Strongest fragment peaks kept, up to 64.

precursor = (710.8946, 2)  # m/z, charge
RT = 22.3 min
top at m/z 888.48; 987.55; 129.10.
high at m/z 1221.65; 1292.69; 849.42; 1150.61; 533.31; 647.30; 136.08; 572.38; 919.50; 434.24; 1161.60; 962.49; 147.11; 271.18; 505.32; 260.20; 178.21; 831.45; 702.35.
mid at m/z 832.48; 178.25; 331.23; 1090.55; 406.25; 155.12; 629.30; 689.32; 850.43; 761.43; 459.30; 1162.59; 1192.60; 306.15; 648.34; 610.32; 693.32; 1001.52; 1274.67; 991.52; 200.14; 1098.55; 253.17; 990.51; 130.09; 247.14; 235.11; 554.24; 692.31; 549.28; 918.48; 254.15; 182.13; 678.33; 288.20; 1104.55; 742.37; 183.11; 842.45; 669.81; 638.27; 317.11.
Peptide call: KAAYVGGSDLQALK - high, 99%
Modified residues: none
Chemical formula: C63H105N17O20
Error: +1.7 ppm
Explained intensity: 67%
Cleavages seen: 11 of 13
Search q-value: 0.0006
Termini: one end was not made by the enzyme
Order taken from the database: G7-D9
Peaks accounted for:
| m/z | ion |
|---|---|
| 888.48 | y9 |
| 987.55 | y10 |
| 129.10 | y1-H2O |
| 1221.65 | y12 |
| 1292.69 | y13 |
| 849.42 | b9 |
| 1150.61 | y11 |
| 533.31 | b5 |
| 136.08 | Y immonium |
| 572.38 | y5 |
| 434.24 | b4 |
| 1161.60 | b12 |
| 962.49 | b10 |
| 147.11 | y1 |
| 271.18 | b3 |
| 505.32 | a5 |
| 260.20 | y2 |
| 831.45 | y8 |
| 331.23 | y3 |
| 1090.55 | b11 |
| 406.25 | a4 |
| 459.30 | y4 |
| 306.15 | int(AAY) |
| 1274.67 | b13 |
| 200.14 | b2 |
| 253.17 | b3-H2O |
| 130.09 | y1-NH3 |
| 254.15 | b3-NH3 |
| 182.13 | b2-H2O |
| 183.11 | b2-NH3 |
| 317.11 | int(GGSD) |

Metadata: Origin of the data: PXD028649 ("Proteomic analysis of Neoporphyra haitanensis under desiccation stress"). The biological material was derived from Pyropia haitanensis. The sample: material: thalli; treatment: desiccation to 5% relative water content. Peptides were produced with trypsin as the protease. Mass spectrometer: Orbitrap Fusion Lumos. Fragmentation method: HCD.